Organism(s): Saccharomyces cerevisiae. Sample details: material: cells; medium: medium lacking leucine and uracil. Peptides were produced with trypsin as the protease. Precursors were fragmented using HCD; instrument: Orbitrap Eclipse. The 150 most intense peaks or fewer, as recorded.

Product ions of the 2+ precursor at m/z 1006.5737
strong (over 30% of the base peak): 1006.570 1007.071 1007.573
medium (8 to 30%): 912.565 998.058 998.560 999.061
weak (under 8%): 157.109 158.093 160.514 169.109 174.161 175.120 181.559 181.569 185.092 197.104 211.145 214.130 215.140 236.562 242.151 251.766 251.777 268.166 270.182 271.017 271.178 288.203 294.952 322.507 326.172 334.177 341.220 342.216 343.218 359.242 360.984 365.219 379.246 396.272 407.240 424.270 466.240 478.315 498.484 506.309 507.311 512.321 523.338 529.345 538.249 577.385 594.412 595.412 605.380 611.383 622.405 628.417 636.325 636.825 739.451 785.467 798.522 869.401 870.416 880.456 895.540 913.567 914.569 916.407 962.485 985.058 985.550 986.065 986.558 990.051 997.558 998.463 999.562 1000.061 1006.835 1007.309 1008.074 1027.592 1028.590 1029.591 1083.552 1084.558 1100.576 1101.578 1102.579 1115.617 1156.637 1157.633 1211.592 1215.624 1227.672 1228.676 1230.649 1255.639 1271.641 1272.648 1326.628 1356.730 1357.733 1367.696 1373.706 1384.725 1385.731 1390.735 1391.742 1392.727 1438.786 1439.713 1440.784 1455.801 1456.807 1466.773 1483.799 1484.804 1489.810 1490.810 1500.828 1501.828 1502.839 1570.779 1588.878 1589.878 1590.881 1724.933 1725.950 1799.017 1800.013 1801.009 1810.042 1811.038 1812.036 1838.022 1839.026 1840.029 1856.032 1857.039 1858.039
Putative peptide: RGPLVVYAEDNGIVK(ac)ALR, 99%
Molecular formula: C90H150N26O26 | Matched intensity: 91% | Backbone bonds with an ion: 16 of 17 | Observed mass: 2011.133 Da | Order not fixed by the main ion series: P3-L4
Labelled peaks: 175.120 [y1] | 288.203 [y2] | 359.242 [y3] | 529.345 [y4] | 628.417 [y5] | 798.522 [y7] | 912.565 [y8] | 1027.592 [y9] | 1156.637 [y10] | 1227.672 [y11] | 1390.735 [y12] | 1489.810 [y13] | 1588.878 [y14] | 1799.017 [y16] | 1856.032 [y17] | 214.130 [b2] | 424.270 [b4] | 523.338 [b5] | 622.405 [b6] | 785.467 [b7] | 985.550 [b9] | 1100.576 [b10] | 1271.641 [b12] | 636.325 [b12++] | 1384.725 [b13] | 1483.799 [b14] | 1724.933 [b16] | 1838.022 [b17] | 157.109 [y1-H2O] | 158.093 [y1-NH3] | 271.178 [y2-NH3] | 342.216 [y3-NH3] | 512.321 [y4-NH3] | 611.383 [y5-NH3] | 895.540 [y8-NH3] | 1373.706 [y12-NH3] | 197.104 [b2-NH3] | 407.240 [b4-NH3] | 506.309 [b5-NH3] | 605.380 [b6-NH3] | 1083.552 [b10-NH3] | 1367.696 [b13-NH3] | 1466.773 [b14-NH3] | 396.272 [a4] | 594.412 [a6] | 1356.730 [a13] | 1455.801 [a14] | 997.558 [precursor-H2O++] | 998.058 [precursor-NH3++] | 1006.570 [precursor++] | 211.145 [int. PL] | 242.151 [int. K(ac)A] | 268.166 [int. GPL] | 270.182 [int. VK(ac)] | 334.177 [int. VYA] | 341.220 [int. VK(ac)A] | 507.311 [b5-NH3 isotope] | 636.825 [b12++ isotope] | 913.567 [y8 isotope] | 914.569 [y8 2nd isotope] | 986.558 [b9 isotope] | 998.560 [precursor-NH3++ isotope] | 999.061 [precursor-NH3++ 2nd isotope] | 999.562 [precursor-NH3++ 3rd isotope] | 1007.071 [precursor++ isotope] | 1007.573 [precursor++ 2nd isotope] | 1008.074 [precursor++ 3rd isotope] | 1028.590 [y9 isotope] | 1029.591 [y9 2nd isotope] | 1084.558 [b10-NH3 isotope] | 1101.578 [b10 isotope] | 1102.579 [b10 2nd isotope] | 1157.633 [y10 isotope] | 1228.676 [y11 isotope] | 1272.648 [b12 isotope] | 1357.733 [a13 isotope] | 1385.731 [b13 isotope] | 1391.742 [y12 isotope] | 1456.807 [a14 isotope] | 1484.804 [b14 isotope] | 1490.810 [y13 isotope] | 1589.878 [y14 isotope] | 1590.881 [y14 2nd isotope] | 1725.950 [b16 isotope] | 1800.013 [y16 isotope] | 1801.009 [y16 2nd isotope] | 1839.026 [b17 isotope] | 1840.029 [b17 2nd isotope] | 1857.039 [y17 isotope] | 1858.039 [y17 2nd isotope]